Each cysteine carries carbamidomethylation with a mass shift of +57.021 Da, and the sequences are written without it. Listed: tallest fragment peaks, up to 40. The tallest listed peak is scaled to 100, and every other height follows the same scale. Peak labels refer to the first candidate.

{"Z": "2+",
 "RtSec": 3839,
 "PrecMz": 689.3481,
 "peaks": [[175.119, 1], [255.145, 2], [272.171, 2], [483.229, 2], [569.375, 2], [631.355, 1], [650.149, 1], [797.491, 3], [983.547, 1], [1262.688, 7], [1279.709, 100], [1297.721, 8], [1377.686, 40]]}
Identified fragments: 1377.686 -> precursor | 797.491 -> y7 | 483.229 -> b5-H3PO4 | 569.375 -> y5 | 255.145 -> y2-NH3 | 272.171 -> y2 | 175.119 -> y1 | 983.547 -> y9
Candidates: {"RAS(ph)ADVELLAPR": "90%"}
Elemental formula: C55H97N18O21P
Intensity explained: 31%
Backbone bonds with an ion: 5 of 11
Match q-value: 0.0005
Order not shown by the fragments: R1-S3, A4-D5, V6-E7, L8-A10

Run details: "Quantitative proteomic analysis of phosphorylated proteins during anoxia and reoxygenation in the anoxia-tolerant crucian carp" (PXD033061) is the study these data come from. Sample source (organism): Carassius carassius. Recorded for this sample: material: brain; extract: phosphopeptides (TiO2 enrichment). Cleavage enzyme: trypsin. Source instrument: Q Exactive.